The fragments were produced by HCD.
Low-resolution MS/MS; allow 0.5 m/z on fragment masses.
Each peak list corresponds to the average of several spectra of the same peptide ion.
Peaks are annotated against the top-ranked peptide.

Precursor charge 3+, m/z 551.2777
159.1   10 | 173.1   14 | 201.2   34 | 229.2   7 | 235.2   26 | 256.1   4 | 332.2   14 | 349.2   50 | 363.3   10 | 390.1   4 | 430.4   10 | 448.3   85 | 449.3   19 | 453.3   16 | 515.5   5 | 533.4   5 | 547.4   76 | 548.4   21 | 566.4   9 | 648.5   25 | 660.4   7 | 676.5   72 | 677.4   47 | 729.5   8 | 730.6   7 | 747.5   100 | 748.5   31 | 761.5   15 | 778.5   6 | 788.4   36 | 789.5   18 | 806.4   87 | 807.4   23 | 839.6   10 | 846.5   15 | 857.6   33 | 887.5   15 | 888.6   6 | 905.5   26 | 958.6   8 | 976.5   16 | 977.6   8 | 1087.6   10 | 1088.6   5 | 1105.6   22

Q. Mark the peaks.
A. 349.2 y3 +SSR; 448.3 y4 +V; 547.4 y5 +V; 676.5 y6 +E; 747.5 y7 +A; 846.5 y8 +V; 235.2 b2 +HP; 363.3 b3 +Q; 806.4 b6 +WQE; 905.5 b7 +V; 453.3 b7^2; 976.5 b8 +A; 1105.6 b9 +E; 332.2 y3-17; 430.4 y4-18; 660.4 b5-17; 788.4 b6-18; 887.5 b7-18; 1087.6 b9-18; 778.5 a6; 958.6 y9-17 or b8-18; 159.1 immonium W; 449.3 y4+i; 548.4 y5+i; 748.5 y7+i; 789.5 b6-18+i; 807.4 b6+i; 888.6 b7-18+i; 977.6 b8+i

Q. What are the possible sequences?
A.
1) HPQWQEVAEVVSSR | 0.99

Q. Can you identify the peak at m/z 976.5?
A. m/z 976.5 is b8: the first 8 residues (HPQWQEVA), charge 1+.

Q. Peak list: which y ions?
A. y3, y4, y5, y6, y7 and y8.

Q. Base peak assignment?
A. The m/z 747.5 peak is y7, meaning the last 7 residues (AEVVSSR), charge 1+.